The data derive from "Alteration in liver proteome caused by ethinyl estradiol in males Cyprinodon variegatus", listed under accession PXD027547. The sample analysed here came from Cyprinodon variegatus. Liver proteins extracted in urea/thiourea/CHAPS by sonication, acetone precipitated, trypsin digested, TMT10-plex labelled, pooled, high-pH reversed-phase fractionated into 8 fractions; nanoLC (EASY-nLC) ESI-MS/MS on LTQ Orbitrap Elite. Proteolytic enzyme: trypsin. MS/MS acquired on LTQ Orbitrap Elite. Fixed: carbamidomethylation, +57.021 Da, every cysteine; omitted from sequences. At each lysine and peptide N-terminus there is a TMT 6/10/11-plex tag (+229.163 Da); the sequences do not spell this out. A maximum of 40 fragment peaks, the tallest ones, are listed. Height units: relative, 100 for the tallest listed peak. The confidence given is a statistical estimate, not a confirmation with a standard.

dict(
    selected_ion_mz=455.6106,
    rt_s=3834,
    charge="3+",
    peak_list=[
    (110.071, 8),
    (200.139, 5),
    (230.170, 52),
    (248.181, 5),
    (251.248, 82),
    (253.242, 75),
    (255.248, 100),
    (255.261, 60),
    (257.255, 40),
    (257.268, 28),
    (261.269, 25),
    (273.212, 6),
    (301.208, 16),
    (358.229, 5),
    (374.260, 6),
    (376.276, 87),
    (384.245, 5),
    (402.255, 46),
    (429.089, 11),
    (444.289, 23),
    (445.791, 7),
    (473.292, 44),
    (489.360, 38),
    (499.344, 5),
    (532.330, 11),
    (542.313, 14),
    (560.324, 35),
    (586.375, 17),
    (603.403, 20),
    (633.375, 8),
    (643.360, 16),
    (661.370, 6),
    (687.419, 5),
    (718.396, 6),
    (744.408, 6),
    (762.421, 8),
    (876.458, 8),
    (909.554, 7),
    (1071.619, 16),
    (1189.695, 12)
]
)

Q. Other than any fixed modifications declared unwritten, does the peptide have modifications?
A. None to report.

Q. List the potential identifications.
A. ATASTTNLK 0.99

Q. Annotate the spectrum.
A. intact tag 230.170 | a1 273.212 | b1 301.208 | a2 374.260 | y1 376.276 | b2-H2O 384.245 | b2 402.255 | b3 473.292 | y2 489.360 | a4 532.330 | b4-H2O 542.313 | b4 560.324 | y3-NH3 586.375 | y3 603.403 | a5 633.375 | b5-H2O 643.360 | b5 661.370 | y4-NH3 687.419 | b6-H2O 744.408 | b6 762.421 | b7 876.458

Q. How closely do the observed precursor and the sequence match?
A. Using the theoretical m/z of 455.6098, one obtains an error of +1.7 ppm.